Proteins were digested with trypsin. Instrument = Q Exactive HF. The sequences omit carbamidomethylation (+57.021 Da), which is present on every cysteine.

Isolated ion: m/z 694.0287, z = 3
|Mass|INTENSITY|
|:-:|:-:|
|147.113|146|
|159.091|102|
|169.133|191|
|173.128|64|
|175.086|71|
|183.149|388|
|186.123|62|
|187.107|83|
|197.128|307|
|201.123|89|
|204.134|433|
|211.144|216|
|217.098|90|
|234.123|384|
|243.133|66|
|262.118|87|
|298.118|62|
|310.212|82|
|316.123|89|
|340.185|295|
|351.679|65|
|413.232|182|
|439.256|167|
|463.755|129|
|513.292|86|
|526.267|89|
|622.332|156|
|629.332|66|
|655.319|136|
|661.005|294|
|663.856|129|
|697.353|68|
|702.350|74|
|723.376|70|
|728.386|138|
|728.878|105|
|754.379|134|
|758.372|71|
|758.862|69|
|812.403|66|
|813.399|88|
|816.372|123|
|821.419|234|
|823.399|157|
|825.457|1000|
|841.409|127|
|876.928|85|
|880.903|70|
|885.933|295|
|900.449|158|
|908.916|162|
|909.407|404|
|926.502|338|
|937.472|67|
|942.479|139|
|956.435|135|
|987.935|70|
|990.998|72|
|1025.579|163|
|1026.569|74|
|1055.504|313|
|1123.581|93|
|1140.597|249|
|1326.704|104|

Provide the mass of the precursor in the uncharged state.
2079.064 Da = 3 × (m/z − 1.00728).

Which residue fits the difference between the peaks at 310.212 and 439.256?
They sit 129.044 apart, and that matches glutamate (E) (residue mass 129.043).

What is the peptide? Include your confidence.
* VPIEWESVDVTPVRGPDGK | very strong, 99%

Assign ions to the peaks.
147.113 -> y1 | 204.134 -> y2 | 629.332 -> y6 | 825.457 -> y8 | 413.232 -> y8^2 | 926.502 -> y9 | 463.755 -> y9^2 | 1025.579 -> y10 | 513.292 -> y10^2 | 1140.597 -> y11 | 1326.704 -> y13 | 663.856 -> y13^2 | 728.386 -> y14^2 | 821.419 -> y15^2 | 885.933 -> y16^2 | 942.479 -> y17^2 | 990.998 -> y18^2 | 661.005 -> y18^3 | 197.128 -> b2 | 310.212 -> b3 | 439.256 -> b4 | 754.379 -> b6 | 841.409 -> b7 | 1055.504 -> b9 | 186.123 -> y2-H2O | 187.107 -> y2-NH3 | 1123.581 -> y11-NH3 | 812.403 -> y15-H2O^2 | 876.928 -> y16-H2O^2 | 823.399 -> b7-H2O | 169.133 -> a2 | 173.128 -> int. VT-CO | 183.149 -> int. PI-CO | 201.123 -> int. VT | 211.144 -> int. PI | 243.133 -> int. IE | 340.185 -> int. PIE | 526.267 -> int. PIEW | 622.332 -> int. PVRGPD | 159.091 -> immonium W